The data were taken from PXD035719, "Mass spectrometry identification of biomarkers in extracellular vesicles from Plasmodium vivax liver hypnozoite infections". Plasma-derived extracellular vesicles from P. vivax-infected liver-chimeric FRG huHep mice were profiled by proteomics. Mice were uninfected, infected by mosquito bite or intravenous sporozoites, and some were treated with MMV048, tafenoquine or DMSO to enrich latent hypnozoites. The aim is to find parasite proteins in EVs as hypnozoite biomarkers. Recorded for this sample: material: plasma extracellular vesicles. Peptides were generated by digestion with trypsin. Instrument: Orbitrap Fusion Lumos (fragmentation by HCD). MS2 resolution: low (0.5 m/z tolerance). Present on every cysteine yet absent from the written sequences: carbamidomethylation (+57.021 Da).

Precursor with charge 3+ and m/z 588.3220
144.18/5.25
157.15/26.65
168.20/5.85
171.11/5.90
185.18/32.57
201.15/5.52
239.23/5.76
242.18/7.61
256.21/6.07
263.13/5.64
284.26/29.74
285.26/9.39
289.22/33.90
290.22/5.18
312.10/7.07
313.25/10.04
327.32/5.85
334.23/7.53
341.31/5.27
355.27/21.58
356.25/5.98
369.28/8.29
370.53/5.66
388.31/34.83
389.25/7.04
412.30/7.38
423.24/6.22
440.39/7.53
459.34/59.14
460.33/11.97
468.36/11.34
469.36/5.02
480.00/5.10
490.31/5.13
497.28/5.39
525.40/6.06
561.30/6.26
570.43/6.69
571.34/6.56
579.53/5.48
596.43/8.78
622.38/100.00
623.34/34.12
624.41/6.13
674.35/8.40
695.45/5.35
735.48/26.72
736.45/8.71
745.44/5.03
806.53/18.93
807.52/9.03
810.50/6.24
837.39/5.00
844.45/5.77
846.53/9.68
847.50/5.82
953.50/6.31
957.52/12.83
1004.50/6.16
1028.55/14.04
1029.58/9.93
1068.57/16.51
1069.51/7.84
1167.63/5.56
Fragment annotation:
289.22	y3 +GGR
388.31	y4 +V
459.34	y5 +A
622.38	y6 +Y
735.48	y7 +L
806.53	y8 +A
953.50	y9 +M(ox)
1068.57	y10 +D
1167.63	y11 +V
846.53	y17++
185.18	b2 +AL
284.26	b3 +V
355.27	b4 +A
468.36	b5 +L
525.40	b6 +G
596.43	b7 +A
695.45	b8 +V
810.50	b9 +D
957.52	b10 +M(ox)
1028.55	b11 +A
256.21	a3
327.32	a4
440.39	a5
157.15	a2 or y1-H2O
356.25	b4 isotope
389.25	y4 isotope
460.33	y5 isotope
623.34	y6 isotope
736.45	y7 isotope
807.52	y8 isotope
1029.58	b11 isotope
1069.51	y10 isotope
Candidates: {"ALVALGAVDM(ox)ALYAVGGR": 0.99}
Modifications: oxidation on M10
Calculated mass: 1761.9447 Da
Error: -0.3 ppm
Matched intensity: 75%
Measured neutral mass: 1761.944 Da
Residues the ladder does not order: G16-R18